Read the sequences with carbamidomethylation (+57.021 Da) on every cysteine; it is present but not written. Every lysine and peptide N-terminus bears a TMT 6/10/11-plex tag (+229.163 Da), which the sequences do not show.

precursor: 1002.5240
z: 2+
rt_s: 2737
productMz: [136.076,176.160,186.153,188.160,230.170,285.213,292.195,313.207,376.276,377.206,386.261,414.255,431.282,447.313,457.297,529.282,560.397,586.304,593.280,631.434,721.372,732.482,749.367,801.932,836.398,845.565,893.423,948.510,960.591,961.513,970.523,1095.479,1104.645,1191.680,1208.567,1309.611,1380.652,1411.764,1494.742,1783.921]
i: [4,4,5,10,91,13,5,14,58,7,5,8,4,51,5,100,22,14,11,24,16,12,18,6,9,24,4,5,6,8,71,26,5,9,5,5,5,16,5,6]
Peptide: M[+15.9949]TDGYSGSDLTALAK
Confidence in the match: 99%
Runners-up: -
Elemental formula: C80[13C]8H144N18[15N]2O30S; Mass error: +2.4 ppm; Cleavages seen: 11 of 14; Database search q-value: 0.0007; Organism: Mus musculus; Order not fixed by the main ion series: T2-D3, G4-Y5, G7-S8
Peak identities:
136.076 → immonium Y
230.170 → intact tag
376.276 → y1
377.206 → b1
414.255 → b2-CH4SO
447.313 → y2
529.282 → b3-CH4SO
560.397 → y3
586.304 → b4-CH4SO
593.280 → b3
631.434 → y4
732.482 → y5
749.367 → b5-CH4SO
836.398 → b6-CH4SO
845.565 → y6
893.423 → b7-CH4SO
960.591 → y7
970.523 → p-CH4SO++
1095.479 → b9-CH4SO
1104.645 → y9
1191.680 → y10
1208.567 → b10-CH4SO
1309.611 → b11-CH4SO
1380.652 → b12-CH4SO
1411.764 → y12

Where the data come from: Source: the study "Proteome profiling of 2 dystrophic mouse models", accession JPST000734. The sample was taken from Mus musculus. The sample: strain: C57BL/6 background; material: tibialis anterior muscle; health: mixed: healthy and Duchenne muscular dystrophy models; multiplexed genotypes: wild type, mdx, mdx52 (3 mice each); fraction: IEF fraction 21. Peptides were produced with trypsin as the protease. Acquired on Q Exactive with HCD.